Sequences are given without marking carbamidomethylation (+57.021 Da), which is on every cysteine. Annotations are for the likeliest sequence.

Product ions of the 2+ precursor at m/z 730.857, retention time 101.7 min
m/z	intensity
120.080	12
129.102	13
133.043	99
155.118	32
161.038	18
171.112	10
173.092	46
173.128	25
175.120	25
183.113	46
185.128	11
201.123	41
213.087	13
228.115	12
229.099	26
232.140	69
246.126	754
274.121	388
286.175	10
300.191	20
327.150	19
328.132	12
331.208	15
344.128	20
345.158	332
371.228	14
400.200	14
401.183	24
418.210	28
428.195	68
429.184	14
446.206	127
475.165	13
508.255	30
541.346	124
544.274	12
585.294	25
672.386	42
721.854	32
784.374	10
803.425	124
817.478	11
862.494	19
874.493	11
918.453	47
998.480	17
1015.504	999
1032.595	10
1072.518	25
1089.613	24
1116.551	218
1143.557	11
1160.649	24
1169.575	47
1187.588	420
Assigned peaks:
- y(1), 175.120
- y(2), 232.140
- y(3), 331.208
- y(5), 541.346
- y(6), 672.386
- y(7), 803.425
- y(8), 918.453
- y(9), 1015.504
- y(9)++, 508.255
- y(10), 1116.551
- y(11), 1187.588
- b(2), 274.121
- b(3), 345.158
- b(4), 446.206
- y(9)-NH3, 998.480
- y(11)-H2O, 1169.575
- y(11)-H2O++, 585.294
- b(3)-H2O, 327.150
- b(4)-H2O, 428.195
- a(1), 133.043
- a(2), 246.126
- a(4), 418.210
- prec-H2O++, 721.854
- internal-AT, 173.092
- internal-IA, 185.128
- internal-PD, 213.087
- internal-MP, 229.099
- internal-IAT, 286.175
- internal-PDM, 344.128
- internal-PDMM, 475.165
Top candidate: CIATPDMMPLVGR
Chance of being right: 0.99
Mods: only the fixed ones; Molecular formula: C61H105N17O18S3; Explained intensity: 90%; Bonds covered: 10 of 12; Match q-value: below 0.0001; Measured neutral mass: 1459.699 Da
Another precursor seems to contribute: SLVAGGIAETTSLLK, 2+, precursor 730.42. Ions: b(2) 201.123, b(3) 300.191, b(4) 371.228, y(10) 1032.595, y(11) 1089.613, y(12) 1160.649

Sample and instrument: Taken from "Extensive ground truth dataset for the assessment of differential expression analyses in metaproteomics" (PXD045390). The peptides come from proteins digested with trypsin. Instrument = Orbitrap Exploris 480; fragmentation = HCD.